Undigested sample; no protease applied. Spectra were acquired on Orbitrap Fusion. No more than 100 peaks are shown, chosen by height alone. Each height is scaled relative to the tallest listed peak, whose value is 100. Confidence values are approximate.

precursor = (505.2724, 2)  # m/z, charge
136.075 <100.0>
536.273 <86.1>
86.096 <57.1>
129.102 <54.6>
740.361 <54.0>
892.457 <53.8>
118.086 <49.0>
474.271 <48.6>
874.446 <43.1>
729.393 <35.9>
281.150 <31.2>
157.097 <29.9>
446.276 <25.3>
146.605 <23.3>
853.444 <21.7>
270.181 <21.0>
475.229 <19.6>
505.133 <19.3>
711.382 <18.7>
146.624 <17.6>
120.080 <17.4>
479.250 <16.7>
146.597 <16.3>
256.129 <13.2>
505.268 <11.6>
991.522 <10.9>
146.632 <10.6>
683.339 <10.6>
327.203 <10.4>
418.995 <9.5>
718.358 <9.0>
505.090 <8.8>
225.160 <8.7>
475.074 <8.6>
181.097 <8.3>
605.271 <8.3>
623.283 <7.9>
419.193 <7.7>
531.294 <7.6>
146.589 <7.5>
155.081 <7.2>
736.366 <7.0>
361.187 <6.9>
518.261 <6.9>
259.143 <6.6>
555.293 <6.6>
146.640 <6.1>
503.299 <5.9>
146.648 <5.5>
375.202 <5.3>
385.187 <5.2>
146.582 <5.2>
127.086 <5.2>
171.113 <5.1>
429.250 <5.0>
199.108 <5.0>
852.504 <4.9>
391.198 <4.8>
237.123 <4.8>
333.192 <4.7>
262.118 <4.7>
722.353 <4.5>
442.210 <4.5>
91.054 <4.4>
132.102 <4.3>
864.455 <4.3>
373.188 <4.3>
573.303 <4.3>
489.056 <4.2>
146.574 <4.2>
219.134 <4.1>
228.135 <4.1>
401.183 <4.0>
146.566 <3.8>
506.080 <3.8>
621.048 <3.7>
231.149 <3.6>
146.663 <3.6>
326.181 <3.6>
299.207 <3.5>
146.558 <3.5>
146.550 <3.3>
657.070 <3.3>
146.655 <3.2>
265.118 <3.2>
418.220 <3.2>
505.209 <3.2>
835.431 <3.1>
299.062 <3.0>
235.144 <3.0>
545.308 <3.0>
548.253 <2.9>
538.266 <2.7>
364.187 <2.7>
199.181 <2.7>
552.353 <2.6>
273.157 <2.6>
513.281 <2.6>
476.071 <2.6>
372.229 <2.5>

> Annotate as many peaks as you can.
86.096: Imm-L/I
118.086: y1
120.080: Imm-F
127.086: internal GP-CO
129.102: a2
136.075: Imm-Y
155.081: internal GP
157.097: b2
171.113: internal LG
181.097: internal PT-H2O
199.108: internal PT
237.123: internal TY-CO
256.129: internal GPT
262.118: internal GFG
265.118: internal TY
270.181: b3
281.150: y2
299.207: a4
327.203: b4
364.187: y3-H2O
375.202: internal LGFG
419.193: internal GPTY
446.276: a5
474.271: b5
479.250: y4
503.299: a6
505.268: precursor(2+)
513.281: b6-H2O
518.261: y5-H2O
531.294: b6
536.273: y5
683.339: y6
711.382: b8-H2O
722.353: y7-H2O
729.393: b8
740.361: y7
835.431: y8-H2O
853.444: y8
864.455: a9
874.446: b9-H2O
892.457: b9

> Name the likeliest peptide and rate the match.
GVLGFGPTYV, probability 0.99

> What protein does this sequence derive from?
Sterol O-acyltransferase 1 (SOAT1, P35610), residues 233 to 242.

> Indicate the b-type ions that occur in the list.
b2, b3, b4, b5, b6, b8 and b9.